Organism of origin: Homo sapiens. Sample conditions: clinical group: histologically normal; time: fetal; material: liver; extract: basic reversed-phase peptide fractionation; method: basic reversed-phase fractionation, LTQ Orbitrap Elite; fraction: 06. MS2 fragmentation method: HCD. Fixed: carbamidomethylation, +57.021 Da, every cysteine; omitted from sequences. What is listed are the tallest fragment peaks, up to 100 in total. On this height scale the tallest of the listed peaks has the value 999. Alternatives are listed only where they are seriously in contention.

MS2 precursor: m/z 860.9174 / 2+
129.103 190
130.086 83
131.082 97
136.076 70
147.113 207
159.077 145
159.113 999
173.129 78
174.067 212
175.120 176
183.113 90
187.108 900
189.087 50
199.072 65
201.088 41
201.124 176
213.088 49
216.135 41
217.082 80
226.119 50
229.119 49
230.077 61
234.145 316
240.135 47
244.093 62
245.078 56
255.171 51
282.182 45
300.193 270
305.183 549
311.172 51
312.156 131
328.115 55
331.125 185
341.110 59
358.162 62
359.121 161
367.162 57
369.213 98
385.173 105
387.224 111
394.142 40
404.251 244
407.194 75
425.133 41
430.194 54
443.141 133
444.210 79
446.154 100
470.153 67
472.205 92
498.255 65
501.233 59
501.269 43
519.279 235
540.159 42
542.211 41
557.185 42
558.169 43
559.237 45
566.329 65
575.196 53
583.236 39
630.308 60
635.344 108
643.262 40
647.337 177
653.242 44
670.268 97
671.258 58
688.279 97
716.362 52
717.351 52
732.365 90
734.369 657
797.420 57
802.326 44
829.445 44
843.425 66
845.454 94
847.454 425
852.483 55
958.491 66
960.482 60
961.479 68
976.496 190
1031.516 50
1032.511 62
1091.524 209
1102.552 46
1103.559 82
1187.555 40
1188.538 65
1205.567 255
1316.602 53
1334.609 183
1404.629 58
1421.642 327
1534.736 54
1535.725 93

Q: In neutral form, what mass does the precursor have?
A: The value is 1719.820 Da, the product of (m/z − 1.00728) and 2.

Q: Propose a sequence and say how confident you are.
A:
#1 SVLSENDELSQDVASK [99%]

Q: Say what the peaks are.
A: 159.113 [a2]; 187.108 [b2]; 734.369 [y7]; 305.183 [y3]; 847.454 [y8]; 1421.642 [y13]; 234.145 [y2]; 300.193 [b3]; 1205.567 [y11]; 404.251 [y4]; 519.279 [y5]; 1091.524 [y10]; 147.113 [y1]; 129.103 [y1-H2O]; 976.496 [y9]; 331.125 [int. SEN]; 1334.609 [y12]; 647.337 [y6]; 201.124 [int. LS]; 359.121 [int. END]; 159.077 [int. AS]; 387.224 [b4]; 446.154 [int. SEND]; 369.213 [b4-H2O]; 131.082 [int. AS-CO]; 472.205 [int. NDEL]; 183.113 [int. LS-H2O]; 130.086 [y1-NH3]; 217.082 [int. SE]; 444.210 [int. LSEN]; 173.129 [int. LS-CO]; 958.491 [y9-H2O]; 498.255 [b5-H2O]; 199.072 [int. SE-H2O]; 1188.538 [y11-NH3]; 244.093 [int. EN]; 358.162 [int. DEL]; 230.077 [int. ND]; 630.308 [b6]; 341.110 [int. END-H2O]; 245.078 [int. DE]; 430.194 [int. SQDV]; 1534.736 [y14]; 1316.602 [y12-H2O]; 716.362 [y7-H2O]; 189.087 [int. SE-CO]; 282.182 [b3-H2O]; 829.445 [y8-H2O]; 501.269 [y5-H2O]; 216.135 [y2-H2O]; 1187.555 [y11-H2O]